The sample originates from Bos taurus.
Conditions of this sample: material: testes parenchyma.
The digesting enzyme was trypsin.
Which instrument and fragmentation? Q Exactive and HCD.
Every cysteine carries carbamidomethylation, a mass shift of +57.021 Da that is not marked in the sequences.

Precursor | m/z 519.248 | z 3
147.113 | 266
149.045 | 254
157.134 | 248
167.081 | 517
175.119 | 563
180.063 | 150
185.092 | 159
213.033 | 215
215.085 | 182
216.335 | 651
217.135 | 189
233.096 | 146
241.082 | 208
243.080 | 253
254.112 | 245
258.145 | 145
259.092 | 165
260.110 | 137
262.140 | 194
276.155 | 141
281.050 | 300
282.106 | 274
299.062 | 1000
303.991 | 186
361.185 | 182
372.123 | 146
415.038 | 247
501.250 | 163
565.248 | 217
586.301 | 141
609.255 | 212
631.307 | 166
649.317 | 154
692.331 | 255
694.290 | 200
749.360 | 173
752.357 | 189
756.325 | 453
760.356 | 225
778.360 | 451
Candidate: AITHYYIETSDDK, probability 90%
Modified residues: none; Formula: C69H102N16O25; Bonds covered: 6 of 12; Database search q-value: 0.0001; From protein: FHF complex subunit HOOK interacting protein 2A (FHIP2A, A0JNG7); Position in protein: 32-44; Stretches of unproven order: A1-Y5, T9-D11
Peak annotations: y1 (147.113); a2 (157.134); y2 (262.140); y5 (565.248); b5 (586.301); y6 (694.290); b6 (749.360)